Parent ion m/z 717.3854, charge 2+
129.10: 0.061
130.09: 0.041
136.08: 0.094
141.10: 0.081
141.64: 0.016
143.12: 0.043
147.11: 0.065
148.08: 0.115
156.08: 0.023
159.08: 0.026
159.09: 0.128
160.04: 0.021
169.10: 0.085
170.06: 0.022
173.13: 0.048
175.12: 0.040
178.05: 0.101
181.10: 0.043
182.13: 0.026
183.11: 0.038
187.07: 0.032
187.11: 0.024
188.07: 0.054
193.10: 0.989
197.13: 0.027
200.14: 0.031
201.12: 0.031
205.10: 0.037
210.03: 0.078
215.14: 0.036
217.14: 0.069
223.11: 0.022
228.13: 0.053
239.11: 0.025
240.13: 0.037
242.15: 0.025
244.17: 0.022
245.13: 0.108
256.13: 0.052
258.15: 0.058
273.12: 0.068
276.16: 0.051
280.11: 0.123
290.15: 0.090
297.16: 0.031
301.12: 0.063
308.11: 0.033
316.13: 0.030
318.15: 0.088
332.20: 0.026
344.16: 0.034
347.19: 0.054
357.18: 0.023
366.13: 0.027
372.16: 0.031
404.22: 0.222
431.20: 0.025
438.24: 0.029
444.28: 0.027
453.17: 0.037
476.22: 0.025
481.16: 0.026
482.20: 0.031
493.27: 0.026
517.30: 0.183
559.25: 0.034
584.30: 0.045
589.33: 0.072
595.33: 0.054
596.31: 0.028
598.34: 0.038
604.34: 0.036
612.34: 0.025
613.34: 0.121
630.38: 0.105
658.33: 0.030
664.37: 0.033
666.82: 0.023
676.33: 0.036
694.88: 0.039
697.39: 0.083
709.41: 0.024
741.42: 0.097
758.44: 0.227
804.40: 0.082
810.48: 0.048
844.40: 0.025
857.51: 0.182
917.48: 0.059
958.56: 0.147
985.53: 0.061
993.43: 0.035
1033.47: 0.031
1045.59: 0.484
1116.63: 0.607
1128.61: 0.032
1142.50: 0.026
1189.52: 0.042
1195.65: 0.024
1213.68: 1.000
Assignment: [Carbamidomethyl]-YPASTVQILGAEK, 80%
Ion assignments:
y1-H2O 129.10
y1-NH3 130.09
Imm-Y 136.08
int(PA-CO) 141.10
y1 147.11
int(AS) 159.08
int(PA) 169.10
int(TV-CO) 173.13
int(TV-H2O) 183.11
a1 193.10
int(VQ-CO) 200.14
int(TV) 201.12
int(VQ) 228.13
int(QI) 242.15
int(PAS) 256.13
y2-H2O 258.15
y2 276.16
a2 290.15
b2 318.15
y3 347.19
int(PAST) 357.18
y4 404.22
y5 517.30
b5-H2O 559.25
int(PASTVQ) 584.30
y12-H2O++ 598.34
y6 630.38
b6-H2O 658.33
b6 676.33
y7-NH3 741.42
y7 758.44
b7 804.40
y8 857.51
b8 917.48
y9 958.56
y10 1045.59
y11 1116.63
y12 1213.68

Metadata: Material from Mus musculus was analysed. Digestion of the proteins employed trypsin. Spectra were acquired on Orbitrap Fusion Lumos. Fragment m/z values are singly charged equivalents where a charge could be assigned, and as recorded otherwise.